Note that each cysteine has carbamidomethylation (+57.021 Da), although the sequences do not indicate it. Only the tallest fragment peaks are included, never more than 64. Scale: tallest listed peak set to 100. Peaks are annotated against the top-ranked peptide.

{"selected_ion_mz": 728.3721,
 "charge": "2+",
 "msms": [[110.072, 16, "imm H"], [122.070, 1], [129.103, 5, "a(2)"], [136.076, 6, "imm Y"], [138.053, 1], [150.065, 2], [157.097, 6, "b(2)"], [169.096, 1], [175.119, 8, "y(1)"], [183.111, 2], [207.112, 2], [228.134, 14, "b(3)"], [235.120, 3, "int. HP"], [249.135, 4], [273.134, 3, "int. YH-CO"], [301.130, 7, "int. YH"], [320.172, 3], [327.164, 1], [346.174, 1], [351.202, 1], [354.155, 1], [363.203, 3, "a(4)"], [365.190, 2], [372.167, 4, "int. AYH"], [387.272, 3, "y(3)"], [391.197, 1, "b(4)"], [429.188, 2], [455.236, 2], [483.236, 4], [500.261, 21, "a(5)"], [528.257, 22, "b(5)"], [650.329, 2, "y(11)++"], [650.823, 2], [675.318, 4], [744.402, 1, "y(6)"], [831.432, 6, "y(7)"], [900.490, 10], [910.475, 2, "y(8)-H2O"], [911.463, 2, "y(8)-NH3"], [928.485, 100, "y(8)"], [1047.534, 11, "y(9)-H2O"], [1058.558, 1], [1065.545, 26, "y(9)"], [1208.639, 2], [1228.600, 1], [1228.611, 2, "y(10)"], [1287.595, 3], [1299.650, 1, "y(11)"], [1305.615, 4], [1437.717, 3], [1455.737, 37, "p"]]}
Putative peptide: GVAYHPSNNELVR, probability 0.99
Mods: none; Chemical formula: C63H98N20O20; Mass error: +2.1 ppm; Bond coverage: 8 of 12; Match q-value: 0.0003; Precursor neutral mass: 1454.730 Da; Residues whose order the peaks leave open: G1-V2, N8-E10, L11-V12

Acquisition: Material from Verticillium dahliae JR2 was analysed. The protease used was trypsin. The instrument was Q Exactive HF. Fragment peaks have been charge-reduced to 1+ wherever their charge could be determined.